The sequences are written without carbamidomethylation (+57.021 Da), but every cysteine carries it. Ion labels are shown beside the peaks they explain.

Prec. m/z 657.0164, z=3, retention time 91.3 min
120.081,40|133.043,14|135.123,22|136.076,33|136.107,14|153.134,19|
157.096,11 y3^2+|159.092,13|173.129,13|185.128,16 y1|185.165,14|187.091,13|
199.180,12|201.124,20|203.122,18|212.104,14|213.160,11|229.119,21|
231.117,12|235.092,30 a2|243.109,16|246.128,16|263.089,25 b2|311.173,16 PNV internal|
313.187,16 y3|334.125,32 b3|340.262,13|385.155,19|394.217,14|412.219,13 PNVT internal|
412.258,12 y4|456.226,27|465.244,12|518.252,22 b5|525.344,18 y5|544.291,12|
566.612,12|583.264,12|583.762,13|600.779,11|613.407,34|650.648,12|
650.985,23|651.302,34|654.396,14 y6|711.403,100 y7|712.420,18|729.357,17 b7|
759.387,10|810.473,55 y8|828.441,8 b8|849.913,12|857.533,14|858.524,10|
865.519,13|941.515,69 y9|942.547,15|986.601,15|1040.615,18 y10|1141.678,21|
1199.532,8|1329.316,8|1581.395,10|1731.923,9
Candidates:
1) MMAIAPNVTVMVGELVGAR[Label:13C(6)15N(4)] [0.99]
Monoisotopic mass: 1968.0234 Da; Mass error: +2.0 ppm; Explained intensity: 40%; Bond coverage: 14 of 18; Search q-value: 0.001; From protein: Nucleolar protein 58 (NOP58, Q9Y2X3); Position in protein: 279-297

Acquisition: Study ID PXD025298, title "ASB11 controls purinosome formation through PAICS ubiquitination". The sample under study is from Homo sapiens. The sample: material: kidney cells; treatment: proteasome inhibitor MG132; dose: 1 mM; time: 16 hours; medium: SILAC DMEM with 10% dialyzed fetal bovine serum; extract: K-ε-GG ubiquitin remnant peptide enrichment; method: SILAC (heavy Arg10/Lys6 vs light), Orbitrap Elite; silac mix: ASB11 overexpression (heavy) vs empty vector (light). Digest: trypsin. Fragmentation: HCD.